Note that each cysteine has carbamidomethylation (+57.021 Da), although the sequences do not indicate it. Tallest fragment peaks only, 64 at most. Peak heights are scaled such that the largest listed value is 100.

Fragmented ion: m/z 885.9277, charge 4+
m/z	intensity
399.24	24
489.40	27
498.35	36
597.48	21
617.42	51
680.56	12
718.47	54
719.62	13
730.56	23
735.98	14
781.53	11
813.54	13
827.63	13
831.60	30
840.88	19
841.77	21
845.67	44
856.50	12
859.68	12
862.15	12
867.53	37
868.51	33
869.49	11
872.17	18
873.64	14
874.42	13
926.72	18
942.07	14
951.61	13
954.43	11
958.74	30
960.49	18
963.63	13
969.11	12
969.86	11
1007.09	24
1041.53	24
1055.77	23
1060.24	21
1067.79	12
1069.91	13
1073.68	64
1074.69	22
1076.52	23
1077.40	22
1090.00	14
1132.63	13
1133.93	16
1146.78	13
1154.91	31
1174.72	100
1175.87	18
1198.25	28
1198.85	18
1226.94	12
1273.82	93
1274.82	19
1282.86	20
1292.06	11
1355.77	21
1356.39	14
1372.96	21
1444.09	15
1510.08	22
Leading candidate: NSLIEAVCELDEELMDKYLEGEEITIDELK
How sure: 90%
PTMs: only the fixed ones | Precursor mass error: +0.9 ppm | Explained intensity: 18% | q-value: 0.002 | Measured neutral mass: 3539.682 Da
Peak identities: 617.42 (y5+); 680.56 (y17+++); 718.47 (y6+); 719.62 (y6+ M+1); 813.54 (y7-H2O+); 831.60 (y7+); 960.49 (y8+); 963.63 (y16++); 1133.93 (b19++); 1146.78 (y10+); 1226.94 (b21++); 1355.77 (b23++ or b12-H2O+)

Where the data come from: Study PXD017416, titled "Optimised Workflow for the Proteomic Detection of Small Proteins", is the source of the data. The material is from Bacillus subtilis subsp. subtilis str. 168. Digestion enzyme: trypsin. Ions fragmented via CID. Low-resolution MS/MS; allow 0.5 m/z on fragment masses.